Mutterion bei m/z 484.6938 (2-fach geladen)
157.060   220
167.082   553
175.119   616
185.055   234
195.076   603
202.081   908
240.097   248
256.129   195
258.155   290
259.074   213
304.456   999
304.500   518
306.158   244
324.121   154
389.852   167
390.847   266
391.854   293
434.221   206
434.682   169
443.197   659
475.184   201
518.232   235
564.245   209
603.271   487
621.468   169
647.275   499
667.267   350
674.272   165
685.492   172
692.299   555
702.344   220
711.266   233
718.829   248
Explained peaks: 175.119 (y1), 306.158 (y2), 434.221 (y3), 692.299 (y5), 259.074 (b2-H2O)
Potential peptides:
* EM(ox)EEQMR | 0.99
PTMs: oxidation on M2; Chemical formula: C36H61N11O16S2; Calculated monoisotopic mass: 967.3739 Da; Intensity explained: 16%; Cleavages seen: 4 of 6

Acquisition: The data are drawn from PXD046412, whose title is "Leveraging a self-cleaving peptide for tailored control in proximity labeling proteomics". Sample from Homo sapiens. Recorded for this sample: material: cells; extract: streptavidin pull-down of biotinylated proteins. Cleaved with trypsin. Measured on Q Exactive HF. Fragment m/z values are singly charged equivalents where a charge could be assigned, and as recorded otherwise.